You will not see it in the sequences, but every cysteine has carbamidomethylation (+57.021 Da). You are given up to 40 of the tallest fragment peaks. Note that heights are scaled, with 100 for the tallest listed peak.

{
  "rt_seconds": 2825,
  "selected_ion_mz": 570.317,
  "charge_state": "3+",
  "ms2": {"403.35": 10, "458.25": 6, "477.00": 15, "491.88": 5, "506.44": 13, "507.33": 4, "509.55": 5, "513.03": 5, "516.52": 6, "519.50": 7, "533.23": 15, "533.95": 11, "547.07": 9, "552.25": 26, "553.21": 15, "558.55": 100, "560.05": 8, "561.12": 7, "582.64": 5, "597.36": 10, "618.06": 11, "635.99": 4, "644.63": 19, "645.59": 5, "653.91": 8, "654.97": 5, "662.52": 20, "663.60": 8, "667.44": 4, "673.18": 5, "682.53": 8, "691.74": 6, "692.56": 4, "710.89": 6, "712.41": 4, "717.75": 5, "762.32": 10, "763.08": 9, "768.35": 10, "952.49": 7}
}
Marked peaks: 403.35: y3, 516.52: y4, 644.63: y6, 547.07: y10 2+, 582.64: y11 2+, 618.06: y12 2+, 717.75: y14 2+, 952.49: b10, 477.00: b10 2+, 533.23: b11 2+, 597.36: b13 2+, 653.91: b14 2+, 458.25: b5-NH3, 560.05: b12-H2O 2+, 768.35: y15 2+ or b16 2+, 645.59: y6 isotope
Hits:
* SSTAQAAVHVIAGLLDR	99%
Mods: none; Molecular formula: C73H125N23O24; Explained intensity: 34%; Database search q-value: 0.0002; Measured neutral mass: 1707.929 Da; Residues whose order the peaks leave open: S1-T3, A4-Q5, V8-V10, A12-G13, L15-R17

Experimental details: The sample material stems from Rattus norvegicus. Conditions of this sample: strain: Brown Norway; material: retina; health: ocular hypertension; treatment: hypertonic saline episcleral vein injection; time: 3 weeks after ocular hypertension. Proteolysis: trypsin. Instrument used: LTQ Orbitrap Velos. Fragment masses are of low resolution, good to about 0.5 m/z.